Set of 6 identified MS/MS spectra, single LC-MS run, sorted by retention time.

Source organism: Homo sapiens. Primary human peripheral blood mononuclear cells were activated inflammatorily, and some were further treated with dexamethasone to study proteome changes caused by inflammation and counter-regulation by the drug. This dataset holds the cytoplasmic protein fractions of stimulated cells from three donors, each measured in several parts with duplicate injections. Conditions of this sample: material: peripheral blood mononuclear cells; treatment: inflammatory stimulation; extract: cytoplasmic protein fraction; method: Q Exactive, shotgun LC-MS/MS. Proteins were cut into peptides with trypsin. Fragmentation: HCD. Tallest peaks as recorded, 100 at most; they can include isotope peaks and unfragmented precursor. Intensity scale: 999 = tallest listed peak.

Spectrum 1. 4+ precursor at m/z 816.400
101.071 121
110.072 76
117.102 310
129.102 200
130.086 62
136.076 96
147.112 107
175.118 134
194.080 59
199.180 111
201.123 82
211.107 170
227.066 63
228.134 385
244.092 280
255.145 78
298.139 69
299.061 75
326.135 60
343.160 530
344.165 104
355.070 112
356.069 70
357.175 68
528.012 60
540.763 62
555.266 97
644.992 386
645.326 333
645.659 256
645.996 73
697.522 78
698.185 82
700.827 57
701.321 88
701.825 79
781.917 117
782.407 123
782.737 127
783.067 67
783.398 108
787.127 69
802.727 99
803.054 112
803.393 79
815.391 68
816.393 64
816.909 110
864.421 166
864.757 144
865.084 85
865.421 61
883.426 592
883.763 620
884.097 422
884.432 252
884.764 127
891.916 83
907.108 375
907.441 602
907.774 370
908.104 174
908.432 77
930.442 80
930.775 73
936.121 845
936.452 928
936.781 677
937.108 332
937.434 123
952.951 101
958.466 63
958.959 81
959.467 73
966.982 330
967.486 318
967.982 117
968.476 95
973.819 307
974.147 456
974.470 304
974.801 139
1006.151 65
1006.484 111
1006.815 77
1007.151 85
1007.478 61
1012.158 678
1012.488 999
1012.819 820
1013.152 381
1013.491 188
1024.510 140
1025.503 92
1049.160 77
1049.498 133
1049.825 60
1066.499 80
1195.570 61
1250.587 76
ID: VQDLSAGGQGSLTDSGPERRPEGPGAQAPSSPR selected as M+1
ID confidence: high
Intensity explained: 75%; Backbone bonds with an ion: 11 of 32; Species: Homo sapiens
Assigned peaks:
mz,ion
175.12,y1
1024.51,y11
781.92,y15++
966.98,y19++
644.99,y19+++
802.73,y24+++
864.42,y26+++
936.12,y29+++
973.82,y30+++
1012.16,y31+++
228.13,b2
343.16,b3
883.43,b27+++
907.11,b28+++
255.15,y2-NH3
958.47,y19-NH3++
1066.50,y21-NH3++
211.11,b2-NH3
326.14,b3-NH3
201.12,int(LS)
244.09,int(QD)
357.18,int(QDL)
101.07,imm. Q
344.17,b3 isotope
645.33,y19+++ isotope
645.66,y19+++ 2nd isotope
646.00,y19+++ 3rd isotope
803.05,y24+++ isotope
803.39,y24+++ 2nd isotope
864.76,y26+++ isotope
865.08,y26+++ 2nd isotope
865.42,y26+++ 3rd isotope
883.76,b27+++ isotope
884.10,b27+++ 2nd isotope
884.43,b27+++ 3rd isotope
907.44,b28+++ isotope
907.77,b28+++ 2nd isotope
908.10,b28+++ 3rd isotope
936.45,y29+++ isotope
936.78,y29+++ 2nd isotope
937.11,y29+++ 3rd isotope
958.96,y19-NH3++ isotope
959.47,y19-NH3++ 2nd isotope
967.49,y19++ isotope
967.98,y19++ 2nd isotope
968.48,y19++ 3rd isotope
974.15,y30+++ isotope
1012.49,y31+++ isotope
1012.82,y31+++ 2nd isotope
1013.15,y31+++ 3rd isotope

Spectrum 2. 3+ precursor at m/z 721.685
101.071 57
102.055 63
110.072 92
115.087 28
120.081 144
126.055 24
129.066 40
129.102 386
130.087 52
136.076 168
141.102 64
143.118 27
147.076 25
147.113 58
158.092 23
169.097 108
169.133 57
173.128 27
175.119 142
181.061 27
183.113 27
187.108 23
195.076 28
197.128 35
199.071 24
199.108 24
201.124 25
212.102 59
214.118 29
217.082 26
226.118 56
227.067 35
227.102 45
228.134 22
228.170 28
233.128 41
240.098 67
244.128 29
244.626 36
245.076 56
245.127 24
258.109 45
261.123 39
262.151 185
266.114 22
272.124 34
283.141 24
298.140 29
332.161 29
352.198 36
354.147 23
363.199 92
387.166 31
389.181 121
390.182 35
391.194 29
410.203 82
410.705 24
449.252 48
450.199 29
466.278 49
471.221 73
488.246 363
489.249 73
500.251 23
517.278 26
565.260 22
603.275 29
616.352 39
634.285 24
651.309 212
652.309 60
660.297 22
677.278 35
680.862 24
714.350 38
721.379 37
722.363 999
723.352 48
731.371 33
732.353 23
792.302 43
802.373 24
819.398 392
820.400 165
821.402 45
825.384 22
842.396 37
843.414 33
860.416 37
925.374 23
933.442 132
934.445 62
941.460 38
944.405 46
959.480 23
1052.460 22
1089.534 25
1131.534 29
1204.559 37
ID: EDVKPYQVN[Deamidated]GVNPAYPESR
ID confidence: very high
Intensity explained: 53%; Backbone bonds with an ion: 13 of 18; Species: Homo sapiens
Assigned peaks:
mz,ion
175.12,y1
262.15,y2
391.19,y3
488.25,y4
244.63,y4++
651.31,y5
819.40,y7
410.20,y7++
933.44,y8
1089.53,y10
1204.56,y11
245.08,b2
732.35,b6
860.42,b7
959.48,b8
1131.53,b10
158.09,y1-NH3
471.22,y4-NH3
634.29,y5-NH3
802.37,y7-NH3
227.07,b2-H2O
714.35,b6-H2O
842.40,b7-H2O
102.06,a1
217.08,a2
141.10,int(PA-CO)
169.10,int(PA)
199.11,int(PE-CO)
212.10,int(NP)
214.12,int(VN)
227.10,int(PE)
228.13,int(QV)
228.17,int(VK)
233.13,int(PY-CO)
261.12,int(PY)
272.12,int(VN[Deamidated]G)
283.14,int(NPA)
332.16,int(PAY)
389.18,int(PYQ)
517.28,int(KPYQ)
603.28,int(PYQVN[Deamidated])
660.30,int(PYQVN[Deamidated]G)
101.07,imm. Q
136.08,imm. Y
245.13,y4++ isotope
390.18,int(PYQ) isotope
410.71,y7++ isotope
489.25,y4 isotope
652.31,y5 isotope
820.40,y7 isotope
821.40,y7 2nd isotope
934.45,y8 isotope

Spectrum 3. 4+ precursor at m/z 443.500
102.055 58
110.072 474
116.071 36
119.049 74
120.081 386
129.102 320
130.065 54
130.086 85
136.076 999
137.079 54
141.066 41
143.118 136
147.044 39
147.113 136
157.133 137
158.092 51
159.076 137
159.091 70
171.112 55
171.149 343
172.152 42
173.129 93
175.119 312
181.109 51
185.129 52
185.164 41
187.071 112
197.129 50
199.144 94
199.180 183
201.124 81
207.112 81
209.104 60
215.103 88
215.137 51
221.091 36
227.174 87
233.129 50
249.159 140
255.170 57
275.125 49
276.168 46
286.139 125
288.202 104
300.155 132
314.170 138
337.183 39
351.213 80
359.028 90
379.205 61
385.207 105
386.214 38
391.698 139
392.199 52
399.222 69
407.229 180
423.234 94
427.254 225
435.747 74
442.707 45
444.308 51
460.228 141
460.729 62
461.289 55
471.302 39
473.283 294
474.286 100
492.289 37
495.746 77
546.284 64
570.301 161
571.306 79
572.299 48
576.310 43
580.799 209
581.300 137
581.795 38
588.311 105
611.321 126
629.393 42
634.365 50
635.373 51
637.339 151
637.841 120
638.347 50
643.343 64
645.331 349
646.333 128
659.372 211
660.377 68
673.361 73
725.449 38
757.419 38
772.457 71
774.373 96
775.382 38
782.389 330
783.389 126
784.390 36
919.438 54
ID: VVDAILGLAHHGN[Deamidated]GQLR
ID confidence: high
Intensity explained: 41%; Backbone bonds with an ion: 13 of 16; Species: Homo sapiens
Assigned peaks:
mz,ion
175.12,y1
288.20,y2
473.28,y4
588.31,y5
645.33,y6
782.39,y7
391.70,y7++
460.23,y8++
495.75,y9++
580.80,y11++
637.34,y12++
199.14,b2
314.17,b3
385.21,b4
158.09,y1-NH3
171.15,a2
286.14,int(VDA)
300.16,int(DAI)
379.21,int(GLAH)
399.22,int(VDAI)
110.07,imm. H
172.15,a2 isotope
392.20,y7++ isotope
460.73,y8++ isotope
474.29,y4 isotope
581.30,y11++ isotope
637.84,y12++ isotope
638.35,y12++ 2nd isotope
646.33,y6 isotope
783.39,y7 isotope
784.39,y7 2nd isotope

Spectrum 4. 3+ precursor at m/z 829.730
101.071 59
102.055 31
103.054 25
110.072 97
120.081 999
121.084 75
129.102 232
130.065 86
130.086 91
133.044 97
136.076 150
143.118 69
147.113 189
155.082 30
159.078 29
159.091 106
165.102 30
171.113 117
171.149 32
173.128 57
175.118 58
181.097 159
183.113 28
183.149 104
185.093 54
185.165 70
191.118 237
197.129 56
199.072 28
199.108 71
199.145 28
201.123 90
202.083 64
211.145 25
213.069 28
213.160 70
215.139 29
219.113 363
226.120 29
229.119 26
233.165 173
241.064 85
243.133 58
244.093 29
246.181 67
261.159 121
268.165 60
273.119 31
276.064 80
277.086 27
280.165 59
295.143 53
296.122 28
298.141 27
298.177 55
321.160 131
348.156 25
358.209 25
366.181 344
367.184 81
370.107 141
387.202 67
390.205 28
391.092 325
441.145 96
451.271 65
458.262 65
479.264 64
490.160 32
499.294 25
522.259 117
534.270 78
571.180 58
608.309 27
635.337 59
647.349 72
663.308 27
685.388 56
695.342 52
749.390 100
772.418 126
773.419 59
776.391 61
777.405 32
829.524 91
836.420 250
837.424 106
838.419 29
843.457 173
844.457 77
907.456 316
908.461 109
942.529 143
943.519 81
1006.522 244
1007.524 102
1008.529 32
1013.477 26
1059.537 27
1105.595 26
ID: AFFIESVC[Carbamidomethyl]DDPTVVASNIM[Oxidation]EVK
ID confidence: very high
Intensity explained: 75%; Backbone bonds with an ion: 14 of 21; Species: Homo sapiens
Assigned peaks:
mz,ion
147.11,y1
246.18,y2
522.26,y4
635.34,y5
749.39,y6
836.42,y7
907.46,y8
1006.52,y9
1105.60,y10
219.11,b2
366.18,b3
479.26,b4
608.31,b5
695.34,b6
129.10,y1-H2O
130.09,y1-NH3
458.26,y4-CH4SO
685.39,y6-CH4SO
772.42,y7-CH4SO
843.46,y8-CH4SO
942.53,y9-CH4SO
776.39,b7-H2O
191.12,a2
451.27,a4
143.12,int(VA-CO)
159.08,int(AS)
171.11,int(VA)
171.15,int(VV-CO)
173.13,int(TV-CO)
181.10,int(PT-H2O)
183.11,int(TV-H2O)
199.11,int(PT)
199.15,int(VV)
201.12,int(TV)
202.08,int(SN)
215.14,int(IE-CO)
229.12,int(EV)
233.17,int(FI-CO)
243.13,int(IE)
261.16,int(FI)
273.12,int(ASN)
276.06,int(C[Carbamidomethyl]D)
277.09,int(M[Oxidation]E)
280.17,int(PTV-H2O)
295.14,int(FF)
298.18,int(PTV)
390.21,int(FIE)
391.09,int(C[Carbamidomethyl]DD)
490.16,int(VC[Carbamidomethyl]DD)
102.06,imm. E
120.08,imm. F
133.04,imm. C(cam)
121.08,imm. F isotope
367.18,b3 isotope
773.42,y7-CH4SO isotope
837.42,y7 isotope
844.46,y8-CH4SO isotope
908.46,y8 isotope
1007.52,y9 isotope
1008.53,y9 2nd isotope

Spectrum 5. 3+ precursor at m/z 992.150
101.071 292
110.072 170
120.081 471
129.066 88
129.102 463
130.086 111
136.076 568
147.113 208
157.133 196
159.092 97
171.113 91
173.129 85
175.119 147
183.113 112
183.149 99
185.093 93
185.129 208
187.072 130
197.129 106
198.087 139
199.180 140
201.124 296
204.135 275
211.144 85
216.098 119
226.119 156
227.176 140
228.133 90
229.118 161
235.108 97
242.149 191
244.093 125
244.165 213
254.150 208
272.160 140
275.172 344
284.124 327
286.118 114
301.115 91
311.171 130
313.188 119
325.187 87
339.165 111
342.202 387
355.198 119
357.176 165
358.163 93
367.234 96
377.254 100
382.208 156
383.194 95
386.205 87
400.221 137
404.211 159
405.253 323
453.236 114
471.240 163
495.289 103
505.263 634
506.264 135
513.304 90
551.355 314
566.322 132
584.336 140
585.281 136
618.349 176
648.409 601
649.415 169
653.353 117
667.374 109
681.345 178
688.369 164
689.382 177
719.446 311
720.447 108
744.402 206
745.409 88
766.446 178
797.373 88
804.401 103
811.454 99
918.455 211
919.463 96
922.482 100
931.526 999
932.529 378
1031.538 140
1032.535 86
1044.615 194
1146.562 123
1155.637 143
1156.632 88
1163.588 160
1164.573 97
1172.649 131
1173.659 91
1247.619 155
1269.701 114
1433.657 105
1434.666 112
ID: ALQSLATVFSSSGYQGETDLNDAITEAGK selected as M+1
ID confidence: high
Intensity explained: 46%; Backbone bonds with an ion: 17 of 28; Species: Homo sapiens
Assigned peaks:
mz,ion
147.11,y1
204.14,y2
275.17,y3
404.21,y4
505.26,y5
618.35,y6
689.38,y7
918.46,y9
1031.54,y10
1146.56,y11
1247.62,y12
185.13,b2
313.19,b3
400.22,b4
513.30,b5
584.34,b6
931.53,b9
129.10,y1-H2O
130.09,y1-NH3
386.21,y4-H2O
382.21,b4-H2O
383.19,b4-NH3
495.29,b5-H2O
667.37,b7-H2O
766.45,b8-H2O
157.13,a2
254.15,int(SLA-H2O)
272.16,int(SLA)
301.12,int(NDA)
101.07,imm. Q
120.08,imm. F
136.08,imm. Y
506.26,y5 isotope
919.46,y9 isotope
932.53,b9 isotope
1032.54,y10 isotope

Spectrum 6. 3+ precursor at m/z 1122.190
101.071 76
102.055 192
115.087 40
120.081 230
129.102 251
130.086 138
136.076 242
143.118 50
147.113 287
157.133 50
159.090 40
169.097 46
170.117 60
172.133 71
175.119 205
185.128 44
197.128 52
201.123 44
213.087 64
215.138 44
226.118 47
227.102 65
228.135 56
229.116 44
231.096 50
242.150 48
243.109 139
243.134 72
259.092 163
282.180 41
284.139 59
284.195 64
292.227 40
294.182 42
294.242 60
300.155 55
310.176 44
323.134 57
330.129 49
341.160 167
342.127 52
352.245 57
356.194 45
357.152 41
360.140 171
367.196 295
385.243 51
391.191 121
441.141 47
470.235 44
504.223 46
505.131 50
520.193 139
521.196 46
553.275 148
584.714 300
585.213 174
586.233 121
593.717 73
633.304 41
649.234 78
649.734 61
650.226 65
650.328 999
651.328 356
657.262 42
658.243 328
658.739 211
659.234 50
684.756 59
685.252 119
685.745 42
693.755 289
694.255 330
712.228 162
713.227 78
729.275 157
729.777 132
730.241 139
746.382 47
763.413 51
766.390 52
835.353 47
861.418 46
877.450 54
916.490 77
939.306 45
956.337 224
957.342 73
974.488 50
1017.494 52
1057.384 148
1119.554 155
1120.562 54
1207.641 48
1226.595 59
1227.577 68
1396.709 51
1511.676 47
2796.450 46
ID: QPNC[Carbamidomethyl]DDPETEEAALVAIDYINQNLPWGYK selected as M+1
ID confidence: high
Intensity explained: 49%; Backbone bonds with an ion: 12 of 28; Species: Homo sapiens
Assigned peaks:
mz,ion
147.11,y1
310.18,y2
367.20,y3
553.28,y4
650.33,y5
763.41,y6
877.45,y7
1119.55,y9
226.12,b2
730.24,b6
956.34,b8
1057.38,b9
129.10,y1-H2O
130.09,y1-NH3
633.30,y5-NH3
746.38,y6-NH3
323.13,b3-NH3
712.23,b6-H2O
939.31,b8-NH3
101.07,a1
284.20,int(ALV)
300.16,int(AID)
330.13,int(EEA)
341.16,int(PWG)
342.13,int(DPE)
356.19,int(INQ)
357.15,int(NQN)
360.14,int(ETE)
470.24,int(INQN)
504.22,int(PWGY)
505.13,int(NC[Carbamidomethyl]DD)
586.23,int(PETEE)
102.06,imm. E
136.08,imm. Y
159.09,imm. W
651.33,y5 isotope
713.23,b6-H2O isotope
957.34,b8 isotope
1120.56,y9 isotope